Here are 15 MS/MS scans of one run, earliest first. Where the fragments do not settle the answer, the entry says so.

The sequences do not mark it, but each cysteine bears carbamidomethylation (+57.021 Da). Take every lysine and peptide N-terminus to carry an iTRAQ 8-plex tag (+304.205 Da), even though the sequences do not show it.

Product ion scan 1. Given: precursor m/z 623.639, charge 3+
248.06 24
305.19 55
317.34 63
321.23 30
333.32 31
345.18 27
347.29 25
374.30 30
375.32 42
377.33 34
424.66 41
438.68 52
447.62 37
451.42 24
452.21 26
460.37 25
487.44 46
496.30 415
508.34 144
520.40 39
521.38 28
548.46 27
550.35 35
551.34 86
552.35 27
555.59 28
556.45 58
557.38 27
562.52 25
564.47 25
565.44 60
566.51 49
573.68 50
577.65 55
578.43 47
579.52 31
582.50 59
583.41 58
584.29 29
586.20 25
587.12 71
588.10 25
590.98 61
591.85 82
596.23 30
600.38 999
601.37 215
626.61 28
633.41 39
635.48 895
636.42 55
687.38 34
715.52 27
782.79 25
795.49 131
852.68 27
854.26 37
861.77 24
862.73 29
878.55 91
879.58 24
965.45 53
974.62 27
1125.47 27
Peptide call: GRDNEDYDPQTVR (very high)
Explained intensity: 54%
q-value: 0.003
Protein: ubiquitinyl hydrolase 1 (Usp9x, A0A0G2K2C7)
Stretches of unproven order: G1-D3, N4-D6, P9-Q10, T11-R13
Peak identities:
m/z 375.32: y(3)
m/z 600.38: y(5)
m/z 715.52: y(6)
m/z 878.55: y(7)
m/z 633.41: b(3)
m/z 496.30: b(6)²⁺
m/z 635.48: b(8)²⁺
m/z 601.37: y(5) iso1
m/z 879.58: y(7) iso1

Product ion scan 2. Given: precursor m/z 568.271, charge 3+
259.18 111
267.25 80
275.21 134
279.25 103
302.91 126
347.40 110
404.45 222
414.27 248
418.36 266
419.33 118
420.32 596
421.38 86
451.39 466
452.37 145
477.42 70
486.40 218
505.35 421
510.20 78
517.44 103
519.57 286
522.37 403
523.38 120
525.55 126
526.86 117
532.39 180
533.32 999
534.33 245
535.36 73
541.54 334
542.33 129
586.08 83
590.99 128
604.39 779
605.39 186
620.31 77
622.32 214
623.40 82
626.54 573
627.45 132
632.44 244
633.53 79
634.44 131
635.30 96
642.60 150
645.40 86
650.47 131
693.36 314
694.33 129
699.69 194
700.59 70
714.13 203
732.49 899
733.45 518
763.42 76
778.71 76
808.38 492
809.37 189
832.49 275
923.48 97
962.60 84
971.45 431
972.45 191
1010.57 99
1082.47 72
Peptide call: DLAQYDAAHHEE (very high)
Explained intensity: 62%
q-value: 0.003
Protein: Nucleobindin-1 (Nucb1, Q63083)
Stretches of unproven order: A8-H9
Peak identities:
m/z 414.27: y(3)
m/z 622.32: y(5)
m/z 693.36: y(6)
m/z 347.40: y(6)²⁺
m/z 808.38: y(7)
m/z 971.45: y(8)
m/z 486.40: y(8)²⁺
m/z 586.08: y(10)²⁺
m/z 642.60: y(11)²⁺
m/z 420.32: b(1)
m/z 533.32: b(2)
m/z 604.39: b(3)
m/z 732.49: b(4)
m/z 1010.57: b(6)
m/z 541.54: b(7)²⁺
m/z 645.40: b(9)²⁺
m/z 714.13: b(10)²⁺
m/z 778.71: b(11)²⁺
m/z 259.18: y(2)-H2O
m/z 477.42: y(8)-H2O²⁺
m/z 1082.47: y(9)-NH3
m/z 532.39: b(7)-H2O²⁺
m/z 505.35: a(2)
m/z 421.38: b(1) iso1
m/z 534.33: b(2) iso1
m/z 605.39: b(3) iso1
m/z 623.40: y(5) iso1
m/z 694.33: y(6) iso1
m/z 733.45: b(4) iso1
m/z 809.37: y(7) iso1
m/z 972.45: y(8) iso1

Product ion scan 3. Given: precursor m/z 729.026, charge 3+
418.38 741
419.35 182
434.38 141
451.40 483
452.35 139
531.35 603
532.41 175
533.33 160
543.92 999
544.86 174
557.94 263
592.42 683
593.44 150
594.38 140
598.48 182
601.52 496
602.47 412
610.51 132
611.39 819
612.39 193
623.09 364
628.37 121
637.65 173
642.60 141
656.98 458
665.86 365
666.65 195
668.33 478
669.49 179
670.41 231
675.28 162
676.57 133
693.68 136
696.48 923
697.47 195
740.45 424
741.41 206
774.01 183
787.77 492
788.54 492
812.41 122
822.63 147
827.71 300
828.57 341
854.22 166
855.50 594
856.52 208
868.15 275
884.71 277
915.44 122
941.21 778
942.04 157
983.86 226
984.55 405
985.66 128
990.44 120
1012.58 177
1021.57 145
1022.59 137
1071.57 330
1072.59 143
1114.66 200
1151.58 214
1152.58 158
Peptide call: IIHED[-18.0106]GYSEDECK (moderate); or IIHE[-18.0106]DGYSEDECK (very low)
The doubt is over which residue is modified.
Protein: Guanine nucleotide-binding protein G(i) subunit alpha-3 (Gnai3, P08753)
Peak identities for the leading candidate:
m/z 451.40: y(1)
m/z 611.39: y(2)
m/z 740.45: y(3)
m/z 855.50: y(4)
m/z 984.55: y(5)
m/z 1071.57: y(6)
m/z 884.71: y(12)²⁺
m/z 418.38: b(1)
m/z 531.35: b(2)
m/z 1114.66: b(7)
m/z 557.94: b(7)²⁺
m/z 601.52: b(8)²⁺
m/z 665.86: b(9)²⁺
m/z 787.77: b(11)²⁺
m/z 868.15: b(12)²⁺
m/z 434.38: y(1)-NH3
m/z 419.35: b(1) iso1
m/z 452.35: y(1) iso1
m/z 532.41: b(2) iso1
m/z 612.39: y(2) iso1
m/z 741.41: y(3) iso1
m/z 856.52: y(4) iso1
m/z 985.66: y(5) iso1
m/z 1072.59: y(6) iso1

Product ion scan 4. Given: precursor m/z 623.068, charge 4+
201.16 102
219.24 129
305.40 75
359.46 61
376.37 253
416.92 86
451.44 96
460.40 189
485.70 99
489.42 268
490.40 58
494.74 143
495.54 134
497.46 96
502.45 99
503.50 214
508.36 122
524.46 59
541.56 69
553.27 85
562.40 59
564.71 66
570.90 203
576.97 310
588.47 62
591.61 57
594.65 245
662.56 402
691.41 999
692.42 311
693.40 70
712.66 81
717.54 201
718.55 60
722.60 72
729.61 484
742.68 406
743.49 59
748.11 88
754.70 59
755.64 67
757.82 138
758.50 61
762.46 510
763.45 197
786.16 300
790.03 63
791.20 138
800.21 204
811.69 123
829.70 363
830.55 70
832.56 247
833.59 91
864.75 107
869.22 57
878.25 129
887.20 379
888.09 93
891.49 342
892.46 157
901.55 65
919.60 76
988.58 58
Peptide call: ALDLDSSCKEAAD[-18.0106]GYQR (moderate)
Peak identities:
m/z 691.41: y(6)
m/z 762.46: y(7)
m/z 891.49: y(8)
m/z 662.56: y(9)²⁺
m/z 742.68: y(10)²⁺
m/z 786.16: y(11)²⁺
m/z 829.70: y(12)²⁺
m/z 887.20: y(13)²⁺
m/z 376.37: b(1)
m/z 489.42: b(2)
m/z 717.54: b(4)
m/z 832.56: b(5)
m/z 919.60: b(6)
m/z 800.21: b(9)²⁺
m/z 864.75: b(10)²⁺
m/z 901.55: b(6)-H2O
m/z 988.58: b(7)-H2O
m/z 791.20: b(9)-H2O²⁺
m/z 490.40: b(2) iso1
m/z 692.42: y(6) iso1
m/z 718.55: b(4) iso1
m/z 763.45: y(7) iso1
m/z 833.59: b(5) iso1
m/z 892.46: y(8) iso1

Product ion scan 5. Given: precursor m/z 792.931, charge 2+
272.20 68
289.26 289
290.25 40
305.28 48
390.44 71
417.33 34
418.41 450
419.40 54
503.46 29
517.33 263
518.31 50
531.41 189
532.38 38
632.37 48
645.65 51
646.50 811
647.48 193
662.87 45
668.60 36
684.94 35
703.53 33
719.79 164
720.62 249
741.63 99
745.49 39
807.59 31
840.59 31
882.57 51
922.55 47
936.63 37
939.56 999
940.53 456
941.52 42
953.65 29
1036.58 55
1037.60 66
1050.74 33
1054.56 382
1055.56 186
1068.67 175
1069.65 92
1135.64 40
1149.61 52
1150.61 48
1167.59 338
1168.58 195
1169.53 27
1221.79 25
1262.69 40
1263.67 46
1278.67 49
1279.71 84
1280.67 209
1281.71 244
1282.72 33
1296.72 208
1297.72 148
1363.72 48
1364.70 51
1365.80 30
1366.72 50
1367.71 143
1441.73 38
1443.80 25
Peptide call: IIN[+0.9840]GHLDLDNR (very high)
Explained intensity: 76%
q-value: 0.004
Protein: E3 UFM1-protein ligase 1 (Ufl1, B2GV24)
Stretches of unproven order: L8-D9, N10-R11
Peak identities:
m/z 289.26: y(2)
m/z 517.33: y(4)
m/z 632.37: y(5)
m/z 745.49: y(6)
m/z 882.57: y(7)
m/z 939.56: y(8)
m/z 1054.56: y(9)
m/z 1167.59: y(10)
m/z 418.41: b(1)
m/z 531.41: b(2)
m/z 646.50: b(3)
m/z 703.53: b(4)
m/z 840.59: b(5)
m/z 953.65: b(6)
m/z 1068.67: b(7)
m/z 1296.72: b(9)
m/z 272.20: y(2)-NH3
m/z 922.55: y(8)-NH3
m/z 1036.58: y(9)-H2O
m/z 1037.60: y(9)-NH3
m/z 1149.61: y(10)-H2O
m/z 936.63: b(6)-NH3
m/z 1050.74: b(7)-H2O
m/z 1278.67: b(9)-H2O
m/z 1279.71: b(9)-NH3
m/z 390.44: a(1)
m/z 503.46: a(2)
m/z 419.40: b(1) iso1
m/z 518.31: y(4) iso1
m/z 532.38: b(2) iso1
m/z 647.48: b(3) iso1
m/z 940.53: y(8) iso1
m/z 1055.56: y(9) iso1
m/z 1069.65: b(7) iso1
m/z 1168.58: y(10) iso1
m/z 1297.72: b(9) iso1

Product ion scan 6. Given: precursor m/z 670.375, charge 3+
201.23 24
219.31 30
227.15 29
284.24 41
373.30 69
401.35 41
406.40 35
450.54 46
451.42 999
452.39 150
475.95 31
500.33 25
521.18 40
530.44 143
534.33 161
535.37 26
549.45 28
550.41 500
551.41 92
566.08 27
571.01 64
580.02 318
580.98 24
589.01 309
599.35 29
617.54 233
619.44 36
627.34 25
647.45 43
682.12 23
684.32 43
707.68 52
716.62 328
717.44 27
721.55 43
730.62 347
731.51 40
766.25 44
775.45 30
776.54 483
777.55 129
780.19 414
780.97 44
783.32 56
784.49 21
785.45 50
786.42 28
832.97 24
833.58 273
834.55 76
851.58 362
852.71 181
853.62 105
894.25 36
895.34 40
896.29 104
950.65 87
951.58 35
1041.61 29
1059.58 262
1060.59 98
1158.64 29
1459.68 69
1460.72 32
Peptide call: TGALEGPEVD[-18.0106]GFVK (high)
Explained intensity: 78%
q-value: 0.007
Protein: Secretagogin (Scgn, Q6R556)
Stretches of unproven order: G2-A3, P7-E8, D10-F12
Peak identities:
m/z 451.42: y(1)
m/z 550.41: y(2)
m/z 851.58: y(5)
m/z 950.65: y(6)
m/z 475.95: y(6)²⁺
m/z 589.01: y(8)²⁺
m/z 617.54: y(9)²⁺
m/z 682.12: y(10)²⁺
m/z 406.40: b(1)
m/z 534.33: b(3)
m/z 647.45: b(4)
m/z 776.54: b(5)
m/z 833.58: b(6)
m/z 1059.58: b(8)
m/z 530.44: b(8)²⁺
m/z 1158.64: b(9)
m/z 580.02: b(9)²⁺
m/z 1459.68: b(12)
m/z 730.62: b(12)²⁺
m/z 780.19: b(13)²⁺
m/z 1041.61: b(8)-H2O
m/z 571.01: b(9)-H2O²⁺
m/z 721.55: b(12)-H2O²⁺
m/z 452.39: y(1) iso1
m/z 535.37: b(3) iso1
m/z 551.41: y(2) iso1
m/z 777.55: b(5) iso1
m/z 852.71: y(5) iso1
m/z 951.58: y(6) iso1
m/z 1060.59: b(8) iso1
m/z 1460.72: b(12) iso1

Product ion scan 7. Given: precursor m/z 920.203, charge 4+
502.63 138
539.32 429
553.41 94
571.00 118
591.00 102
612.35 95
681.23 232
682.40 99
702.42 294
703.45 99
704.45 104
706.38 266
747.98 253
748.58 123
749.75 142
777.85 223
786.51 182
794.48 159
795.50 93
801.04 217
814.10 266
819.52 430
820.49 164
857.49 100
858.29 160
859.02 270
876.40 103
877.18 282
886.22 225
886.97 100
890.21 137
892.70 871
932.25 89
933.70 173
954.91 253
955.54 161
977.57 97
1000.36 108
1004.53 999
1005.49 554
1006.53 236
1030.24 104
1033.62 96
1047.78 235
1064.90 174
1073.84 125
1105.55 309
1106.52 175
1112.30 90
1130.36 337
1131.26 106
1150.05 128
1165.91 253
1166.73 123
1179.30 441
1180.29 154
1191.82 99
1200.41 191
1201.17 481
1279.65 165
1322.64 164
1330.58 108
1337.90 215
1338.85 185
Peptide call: LTPRPSPSPM[+31.9898]IESTPMSIAGDATPLLDEM[+15.9949]DR (very low); or LTPRPSPSPMIESTPM[+31.9898]SIAGDATPLLDEM[+15.9949]DR (very low)
The doubt is over which residue is modified.
Peak identities for the leading candidate:
m/z 681.23: y(5)
m/z 794.48: y(6)
m/z 1004.53: y(8)
m/z 1105.55: y(9)
m/z 553.41: y(9)²⁺
m/z 571.00: b(8)²⁺
m/z 1030.24: b(16)²⁺
m/z 1073.84: b(17)²⁺
m/z 1130.36: b(18)²⁺
m/z 1165.91: b(19)²⁺
m/z 1337.90: b(23)²⁺
m/z 1330.58: y(12)-H2O
m/z 682.40: y(5) iso1
m/z 795.50: y(6) iso1
m/z 1005.49: y(8) iso1
m/z 1106.52: y(9) iso1

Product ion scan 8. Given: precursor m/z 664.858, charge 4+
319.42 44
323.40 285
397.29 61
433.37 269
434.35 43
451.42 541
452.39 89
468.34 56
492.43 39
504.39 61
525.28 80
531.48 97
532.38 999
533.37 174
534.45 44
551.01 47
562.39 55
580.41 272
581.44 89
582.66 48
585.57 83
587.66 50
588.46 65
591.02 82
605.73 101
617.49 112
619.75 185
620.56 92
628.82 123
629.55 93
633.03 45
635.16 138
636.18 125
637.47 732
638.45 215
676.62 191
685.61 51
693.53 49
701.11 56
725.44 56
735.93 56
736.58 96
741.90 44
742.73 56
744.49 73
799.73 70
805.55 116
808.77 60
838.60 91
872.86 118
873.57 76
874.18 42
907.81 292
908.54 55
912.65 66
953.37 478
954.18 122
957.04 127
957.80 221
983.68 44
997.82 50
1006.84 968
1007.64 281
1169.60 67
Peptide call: QVIPGLEQSLLDM[+31.9898]CVGEK (high)
Explained intensity: 60%
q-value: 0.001
Protein: peptidylprolyl isomerase (Fkbp11, A6KCA2)
Stretches of unproven order: P4-L6, E7-Q8, L11-C14
Peak identities:
m/z 451.42: y(1)
m/z 580.41: y(2)
m/z 637.47: y(3)
m/z 319.42: y(3)²⁺
m/z 736.58: y(4)
m/z 701.11: y(9)²⁺
m/z 744.49: y(10)²⁺
m/z 872.86: y(12)²⁺
m/z 1006.84: y(15)²⁺
m/z 433.37: b(1)
m/z 532.38: b(2)
m/z 323.40: b(3)²⁺
m/z 912.65: b(6)
m/z 585.57: b(8)²⁺
m/z 628.82: b(9)²⁺
m/z 685.61: b(10)²⁺
m/z 562.39: y(2)-H2O
m/z 725.44: b(4)-NH3
m/z 676.62: b(10)-H2O²⁺
m/z 504.39: a(2)
m/z 617.49: a(3)
m/z 452.39: y(1) iso1
m/z 533.37: b(2) iso1
m/z 581.44: y(2) iso1
m/z 638.45: y(3) iso1

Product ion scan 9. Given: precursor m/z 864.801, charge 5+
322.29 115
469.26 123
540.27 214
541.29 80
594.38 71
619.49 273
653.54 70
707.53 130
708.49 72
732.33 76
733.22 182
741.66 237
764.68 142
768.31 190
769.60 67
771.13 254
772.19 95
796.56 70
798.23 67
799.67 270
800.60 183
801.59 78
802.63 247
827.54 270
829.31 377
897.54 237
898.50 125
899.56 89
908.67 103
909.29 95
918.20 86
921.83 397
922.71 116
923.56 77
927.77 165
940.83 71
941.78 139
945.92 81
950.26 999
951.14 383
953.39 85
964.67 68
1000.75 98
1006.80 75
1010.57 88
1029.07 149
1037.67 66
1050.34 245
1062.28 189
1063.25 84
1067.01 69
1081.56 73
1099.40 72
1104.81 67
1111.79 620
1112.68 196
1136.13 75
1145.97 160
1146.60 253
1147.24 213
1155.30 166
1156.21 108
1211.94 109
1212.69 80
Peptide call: M[+15.9949]AAISESNINLCGSHCGVSIGEDGPSQM[+31.9898]ALEDLAMFR (very low); or M[+15.9949]AAISESNINLCGSHCGVSIGEDGPSQMALEDLAM[+31.9898]FR (very low)
The doubt is over which residue is modified.
Peak identities for the leading candidate:
m/z 322.29: y(2)
m/z 771.13: y(13)²⁺
m/z 921.83: y(16)²⁺
m/z 950.26: y(17)²⁺
m/z 1006.80: y(18)²⁺
m/z 1050.34: y(19)²⁺
m/z 1099.40: y(20)²⁺
m/z 594.38: b(3)
m/z 707.53: b(4)
m/z 1010.57: b(7)
m/z 1062.28: b(17)²⁺
m/z 1111.79: b(18)²⁺
m/z 1155.30: b(19)²⁺
m/z 1211.94: b(20)²⁺
m/z 708.49: b(4) iso1

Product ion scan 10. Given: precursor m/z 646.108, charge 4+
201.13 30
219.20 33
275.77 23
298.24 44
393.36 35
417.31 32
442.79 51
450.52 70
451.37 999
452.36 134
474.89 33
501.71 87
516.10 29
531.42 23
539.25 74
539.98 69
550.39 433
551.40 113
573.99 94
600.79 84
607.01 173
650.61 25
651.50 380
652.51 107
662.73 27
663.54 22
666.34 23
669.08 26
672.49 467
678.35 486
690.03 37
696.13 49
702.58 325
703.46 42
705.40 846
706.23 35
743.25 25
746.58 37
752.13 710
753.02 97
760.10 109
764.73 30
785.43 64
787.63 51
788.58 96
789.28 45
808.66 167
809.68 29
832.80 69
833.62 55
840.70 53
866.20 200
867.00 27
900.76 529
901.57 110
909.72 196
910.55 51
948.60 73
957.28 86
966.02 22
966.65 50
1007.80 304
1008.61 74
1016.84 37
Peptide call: FVD[-18.0106]HVFDEQVIDSLTVK (moderate)
Peak identities:
m/z 451.37: y(1)
m/z 550.39: y(2)
m/z 275.77: y(2)²⁺
m/z 651.50: y(3)
m/z 966.65: y(6)
m/z 785.43: b(4)
m/z 393.36: b(4)²⁺
m/z 442.79: b(5)²⁺
m/z 573.99: b(7)²⁺
m/z 702.58: b(9)²⁺
m/z 752.13: b(10)²⁺
m/z 808.66: b(11)²⁺
m/z 866.20: b(12)²⁺
m/z 909.72: b(13)²⁺
m/z 966.02: b(14)²⁺
m/z 746.58: y(4)-H2O
m/z 948.60: y(6)-H2O
m/z 957.28: b(14)-H2O²⁺
m/z 652.51: y(3) iso1

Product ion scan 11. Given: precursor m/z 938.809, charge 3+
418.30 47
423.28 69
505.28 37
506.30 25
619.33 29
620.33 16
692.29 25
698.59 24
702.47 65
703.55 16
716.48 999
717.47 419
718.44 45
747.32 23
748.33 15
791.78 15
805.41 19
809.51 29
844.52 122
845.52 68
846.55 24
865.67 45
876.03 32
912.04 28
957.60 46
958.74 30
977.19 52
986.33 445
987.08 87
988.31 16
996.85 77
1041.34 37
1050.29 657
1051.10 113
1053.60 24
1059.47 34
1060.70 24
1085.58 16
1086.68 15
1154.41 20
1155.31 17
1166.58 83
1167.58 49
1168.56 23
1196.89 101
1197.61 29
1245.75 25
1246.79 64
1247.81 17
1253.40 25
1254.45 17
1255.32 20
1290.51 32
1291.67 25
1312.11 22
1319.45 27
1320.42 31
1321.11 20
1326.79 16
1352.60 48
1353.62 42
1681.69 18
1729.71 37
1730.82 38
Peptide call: LSCQP[+15.9949]M[+15.9949]LSVDDFQLQPPVTFR (low)
Peak identities:
m/z 423.28: y(3)
m/z 619.33: y(5)
m/z 716.48: y(6)
m/z 844.52: y(7)
m/z 957.60: y(8)
m/z 1085.58: y(9)
m/z 418.30: b(1)
m/z 1053.60: b(6)
m/z 1166.58: b(7)
m/z 1352.60: b(9)
m/z 1729.71: b(12)
m/z 986.33: b(14)²⁺
m/z 1050.29: b(15)²⁺
m/z 1196.89: b(18)²⁺
m/z 620.33: y(5) iso1
m/z 717.47: y(6) iso1
m/z 845.52: y(7) iso1
m/z 958.74: y(8) iso1
m/z 1167.58: b(7) iso1
m/z 1353.62: b(9) iso1
m/z 1730.82: b(12) iso1

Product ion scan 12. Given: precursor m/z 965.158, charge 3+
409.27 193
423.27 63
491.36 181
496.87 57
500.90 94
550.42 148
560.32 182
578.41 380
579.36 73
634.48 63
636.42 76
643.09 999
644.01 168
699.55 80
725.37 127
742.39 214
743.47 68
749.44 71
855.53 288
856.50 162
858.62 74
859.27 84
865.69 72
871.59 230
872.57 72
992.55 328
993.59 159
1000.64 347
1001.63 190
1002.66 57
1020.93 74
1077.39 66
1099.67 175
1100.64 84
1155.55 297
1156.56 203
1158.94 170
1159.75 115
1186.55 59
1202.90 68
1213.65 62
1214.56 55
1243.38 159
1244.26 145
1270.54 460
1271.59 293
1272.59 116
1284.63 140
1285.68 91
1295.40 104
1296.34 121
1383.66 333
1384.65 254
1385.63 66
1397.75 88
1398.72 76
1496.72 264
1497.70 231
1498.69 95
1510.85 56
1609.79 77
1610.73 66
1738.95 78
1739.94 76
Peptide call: GESPPVEVNAILLDYHLW[+31.9898]DYAR (high)
Explained intensity: 83%
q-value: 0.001
Protein: Queuosine 5'-phosphate N-glycosylase/hydrolase (Qng1, A6KAK3)
Stretches of unproven order: G1-E2, P4-V6, W18-D19, Y20-R22
Peak identities:
m/z 409.27: y(3)
m/z 742.39: y(5)
m/z 855.53: y(6)
m/z 992.55: y(7)
m/z 496.87: y(7)²⁺
m/z 1155.55: y(8)
m/z 1270.54: y(9)
m/z 1383.66: y(10)
m/z 1496.72: y(11)
m/z 1609.79: y(12)
m/z 1158.94: y(19)²⁺
m/z 491.36: b(2)
m/z 578.41: b(3)
m/z 871.59: b(6)
m/z 1000.64: b(7)
m/z 500.90: b(7)²⁺
m/z 1099.67: b(8)
m/z 1213.65: b(9)
m/z 1284.63: b(10)
m/z 643.09: b(10)²⁺
m/z 1397.75: b(11)
m/z 699.55: b(11)²⁺
m/z 1510.85: b(12)
m/z 1738.95: b(14)
m/z 1243.38: b(19)²⁺
m/z 725.37: y(5)-NH3
m/z 560.32: b(3)-H2O
m/z 550.42: a(3)
m/z 579.36: b(3) iso1
m/z 743.47: y(5) iso1
m/z 856.50: y(6) iso1
m/z 872.57: b(6) iso1
m/z 993.59: y(7) iso1
m/z 1001.63: b(7) iso1
m/z 1100.64: b(8) iso1
m/z 1156.56: y(8) iso1
m/z 1214.56: b(9) iso1
m/z 1271.59: y(9) iso1
m/z 1285.68: b(10) iso1
m/z 1384.65: y(10) iso1
m/z 1398.72: b(11) iso1
m/z 1497.70: y(11) iso1
m/z 1610.73: y(12) iso1
m/z 1739.94: b(14) iso1

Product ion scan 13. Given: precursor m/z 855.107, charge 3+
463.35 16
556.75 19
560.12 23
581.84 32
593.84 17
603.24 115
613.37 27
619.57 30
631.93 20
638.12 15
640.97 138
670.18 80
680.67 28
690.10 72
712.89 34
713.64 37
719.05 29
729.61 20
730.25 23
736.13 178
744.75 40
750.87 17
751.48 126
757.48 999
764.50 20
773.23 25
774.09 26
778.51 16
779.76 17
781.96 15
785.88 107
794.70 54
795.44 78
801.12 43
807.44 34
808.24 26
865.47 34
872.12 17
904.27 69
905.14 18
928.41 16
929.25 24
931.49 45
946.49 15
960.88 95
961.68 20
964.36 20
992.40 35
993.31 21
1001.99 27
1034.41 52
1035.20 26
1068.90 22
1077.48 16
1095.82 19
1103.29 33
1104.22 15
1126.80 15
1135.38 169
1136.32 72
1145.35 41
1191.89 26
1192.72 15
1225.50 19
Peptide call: M[+15.9949]IIYRDLISHDELFSDIY (very high)
Explained intensity: 47%
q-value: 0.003
Stretches of unproven order: M1-S9, H10-E12, F14-D16, I17-Y18
Peak identities:
m/z 757.48: y(6)
m/z 713.64: b(9)²⁺
m/z 603.24: b(12)³⁺
m/z 960.88: b(13)²⁺
m/z 640.97: b(13)³⁺
m/z 1135.38: b(16)²⁺
m/z 751.48: b(16)-NH3³⁺ or b(16)-H2O³⁺

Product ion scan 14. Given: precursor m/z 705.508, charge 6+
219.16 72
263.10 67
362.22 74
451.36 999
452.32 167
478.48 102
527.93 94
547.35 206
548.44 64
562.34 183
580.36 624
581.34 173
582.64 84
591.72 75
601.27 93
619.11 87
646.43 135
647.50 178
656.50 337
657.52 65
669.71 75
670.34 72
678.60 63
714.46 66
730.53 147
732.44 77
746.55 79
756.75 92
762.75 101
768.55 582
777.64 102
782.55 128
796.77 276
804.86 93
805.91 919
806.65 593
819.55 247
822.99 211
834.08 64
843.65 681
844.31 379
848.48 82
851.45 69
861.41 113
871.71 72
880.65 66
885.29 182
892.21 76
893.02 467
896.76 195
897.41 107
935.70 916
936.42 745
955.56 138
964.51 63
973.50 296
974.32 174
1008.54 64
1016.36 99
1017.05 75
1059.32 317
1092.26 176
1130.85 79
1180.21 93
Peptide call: EIVPYNM[+31.9898]AHNAEHEACDLLMEIEQVDM[+15.9949]LEK (very low); or EIVPYNMAHNAEHEACDLLM[+31.9898]EIEQVDM[+15.9949]LEK (very low)
The doubt is over which residue is modified.
Peak identities for the leading candidate:
m/z 451.36: y(1)
m/z 580.36: y(2)
m/z 955.56: y(5)
m/z 478.48: y(5)²⁺
m/z 527.93: y(6)²⁺
m/z 656.50: y(8)²⁺
m/z 777.64: y(10)²⁺
m/z 547.35: b(2)
m/z 646.43: b(3)
m/z 935.70: b(21)³⁺
m/z 973.50: b(22)³⁺
m/z 1059.32: b(24)³⁺
m/z 562.34: y(2)-H2O
m/z 452.32: y(1) iso1
m/z 548.44: b(2) iso1
m/z 581.34: y(2) iso1

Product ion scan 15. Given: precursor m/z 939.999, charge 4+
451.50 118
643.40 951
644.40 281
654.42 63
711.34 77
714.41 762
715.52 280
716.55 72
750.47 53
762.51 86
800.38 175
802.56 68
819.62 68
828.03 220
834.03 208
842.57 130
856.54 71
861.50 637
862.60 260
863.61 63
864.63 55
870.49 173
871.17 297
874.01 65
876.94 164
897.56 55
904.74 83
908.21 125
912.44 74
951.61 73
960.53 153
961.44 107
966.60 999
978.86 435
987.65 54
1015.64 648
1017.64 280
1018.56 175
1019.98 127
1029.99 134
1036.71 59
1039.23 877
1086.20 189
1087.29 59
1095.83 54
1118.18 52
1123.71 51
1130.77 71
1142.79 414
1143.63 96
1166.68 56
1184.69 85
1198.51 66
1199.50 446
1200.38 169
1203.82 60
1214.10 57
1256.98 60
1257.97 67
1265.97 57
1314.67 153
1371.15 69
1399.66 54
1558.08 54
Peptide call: VW[+31.9898]NPAFDVTPHELITGGIITELGVFAPEELR (very low)
Peak identities:
m/z 643.40: y(5)
m/z 714.41: y(6)
m/z 861.50: y(7)
m/z 960.53: y(8)
m/z 1017.64: y(9)
m/z 1130.77: y(10)
m/z 1166.68: b(7)
m/z 978.86: b(14)²⁺
m/z 1086.20: b(17)²⁺
m/z 1142.79: b(18)²⁺
m/z 1199.50: b(19)²⁺
m/z 1314.67: b(21)²⁺
m/z 1558.08: b(26)²⁺
m/z 1019.98: b(15)-H2O²⁺
m/z 644.40: y(5) iso1
m/z 715.52: y(6) iso1
m/z 862.60: y(7) iso1
m/z 961.44: y(8) iso1
m/z 1018.56: y(9) iso1

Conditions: Derived from Rattus rattus. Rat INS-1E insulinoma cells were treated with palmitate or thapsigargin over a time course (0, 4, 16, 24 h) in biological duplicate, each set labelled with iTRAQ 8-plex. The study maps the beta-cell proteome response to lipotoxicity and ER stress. Recorded for this sample: material: INS-1E insulinoma cells; strain: INS-1E. Proteins were proteolysed with trypsin. Fragment spectra were generated by CID and measured on LTQ Orbitrap Velos. Fragments were measured at unit resolution, so match them within 0.5 m/z.